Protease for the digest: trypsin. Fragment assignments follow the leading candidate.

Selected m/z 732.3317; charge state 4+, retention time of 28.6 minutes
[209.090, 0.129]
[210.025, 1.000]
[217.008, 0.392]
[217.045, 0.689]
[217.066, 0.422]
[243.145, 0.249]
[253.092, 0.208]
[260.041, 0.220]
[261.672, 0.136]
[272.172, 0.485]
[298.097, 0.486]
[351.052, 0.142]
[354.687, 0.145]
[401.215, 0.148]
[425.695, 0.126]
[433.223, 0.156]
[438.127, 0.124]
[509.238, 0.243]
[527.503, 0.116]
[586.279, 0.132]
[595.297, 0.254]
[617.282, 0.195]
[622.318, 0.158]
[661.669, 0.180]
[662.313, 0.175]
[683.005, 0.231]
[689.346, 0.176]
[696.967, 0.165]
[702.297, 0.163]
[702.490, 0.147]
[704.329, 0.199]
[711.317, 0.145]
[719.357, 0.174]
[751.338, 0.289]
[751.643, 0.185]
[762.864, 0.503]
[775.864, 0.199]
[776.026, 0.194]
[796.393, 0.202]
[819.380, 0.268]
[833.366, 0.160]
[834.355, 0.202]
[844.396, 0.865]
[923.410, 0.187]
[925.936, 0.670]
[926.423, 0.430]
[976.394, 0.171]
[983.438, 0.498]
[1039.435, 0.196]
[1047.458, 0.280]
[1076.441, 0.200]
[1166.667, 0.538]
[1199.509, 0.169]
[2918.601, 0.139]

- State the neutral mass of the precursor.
  First m/z − 1.00728, then × 4: 2925.298 Da.

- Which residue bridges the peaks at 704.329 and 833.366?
  Here the gap is 129.037, a match for glutamate (E) with its residue mass of 129.043.

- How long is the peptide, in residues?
  25 residues.

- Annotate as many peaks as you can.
  272.172 [y2 +PR], 595.297 [y5 +GHE], 354.687 [y6++ +L], 719.357 [y12++], 762.864 [y13++ +S], 844.396 [y14++ +Y], 925.936 [y15++ +Y], 983.438 [y16++ +D], 1047.458 [y17++ +Q], 243.145 [b2 +NK], 401.215 [b4 +AS], 617.282 [b6 +ES], 704.329 [b7 +S], 833.366 [b8 +E], 1076.441 [b10 +QD]

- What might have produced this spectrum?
  NKASESSEQDYYSNMRQEALGHEPR [0.99]